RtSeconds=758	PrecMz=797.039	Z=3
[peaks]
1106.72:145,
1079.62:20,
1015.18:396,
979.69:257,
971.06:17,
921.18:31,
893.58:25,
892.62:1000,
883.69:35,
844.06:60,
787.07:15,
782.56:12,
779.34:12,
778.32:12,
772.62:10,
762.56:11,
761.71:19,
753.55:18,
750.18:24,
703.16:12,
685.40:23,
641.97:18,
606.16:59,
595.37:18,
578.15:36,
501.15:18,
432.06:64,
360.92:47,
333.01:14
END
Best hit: (cam)-C(pam)EAC(pam)PPGYSGPTHQGVGLAFAK
Estimated confidence: 85%
Competing matches: something else [15%]
Mods: carbamidomethylation on the N-terminus, propionamide on C1 and propionamide on C4
Explained intensity: 82%
Observed mass: 2388.095 Da
What each peak is:
* 360.92 = b2
* 432.06 = b3
* 578.15 = a4
* 606.16 = b4
* 685.40 = y14++
* 703.16 = b5
* 750.18 = b13++
* 844.06 = y17++
* 892.62 = y18++ or b16++
* 979.69 = y19++
* 1015.18 = y20++
* 1079.62 = y21++

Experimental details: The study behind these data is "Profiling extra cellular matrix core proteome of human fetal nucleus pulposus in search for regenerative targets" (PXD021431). Sample origin: Homo sapiens. Recorded for this sample: material: nucleus pulposus tissue; extract: total protein (RIPA and 2% SDS), SDS-PAGE pre-fractionated. Digest: trypsin. MS/MS on LTQ Orbitrap Velos, fragmentation by CID. Fragment masses are of low resolution, good to about 0.5 m/z.